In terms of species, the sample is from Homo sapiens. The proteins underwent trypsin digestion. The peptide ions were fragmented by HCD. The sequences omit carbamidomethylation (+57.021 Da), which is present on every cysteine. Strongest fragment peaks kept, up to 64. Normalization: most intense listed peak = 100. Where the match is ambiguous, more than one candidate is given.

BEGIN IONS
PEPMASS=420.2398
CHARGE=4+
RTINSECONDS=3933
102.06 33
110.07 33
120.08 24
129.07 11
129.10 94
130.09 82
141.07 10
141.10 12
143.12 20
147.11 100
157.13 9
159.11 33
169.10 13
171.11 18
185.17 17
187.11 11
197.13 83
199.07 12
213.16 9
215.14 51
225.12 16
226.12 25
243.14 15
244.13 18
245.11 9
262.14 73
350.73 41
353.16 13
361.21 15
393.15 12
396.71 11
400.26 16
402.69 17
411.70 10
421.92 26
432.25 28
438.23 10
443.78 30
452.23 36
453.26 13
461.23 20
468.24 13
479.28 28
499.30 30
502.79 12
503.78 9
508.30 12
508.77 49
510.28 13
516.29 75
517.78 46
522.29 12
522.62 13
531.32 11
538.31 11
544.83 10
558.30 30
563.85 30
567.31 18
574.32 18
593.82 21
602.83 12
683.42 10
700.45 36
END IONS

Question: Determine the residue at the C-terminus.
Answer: Lysine (K).

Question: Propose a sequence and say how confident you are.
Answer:
1. IEGDHGARVVLVAVDK, secure, 99%

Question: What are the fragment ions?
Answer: 147.11: y1 | 262.14: y2 | 361.21: y3 | 432.25: y4 | 531.32: y5 | 563.85: y11^2 | 421.92: y12^3 | 479.28: y14^3 | 522.29: y15^3 | 243.14: b2 | 468.24: b9^2 | 517.78: b10^2 | 574.32: b11^2 | 129.10: y1-H2O | 130.09: y1-NH3 | 244.13: y2-H2O | 245.11: y2-NH3 | 225.12: b2-H2O | 508.77: b10-H2O^2 | 215.14: a2 | 129.07: int(GA) | 143.12: int(VA-CO) | 171.11: int(VA) | 185.17: int(VL-CO) | 213.16: int(VL) | 102.06: immonium E | 110.07: immonium H | 522.62: y15^3 iso1

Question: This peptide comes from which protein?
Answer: Complement C3 (C3, P01024), residues 585 to 600.

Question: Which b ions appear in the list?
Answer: b2, b9, b10 and b11.

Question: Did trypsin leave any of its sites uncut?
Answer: The missed-cleavage count is 1, with no cut after R8.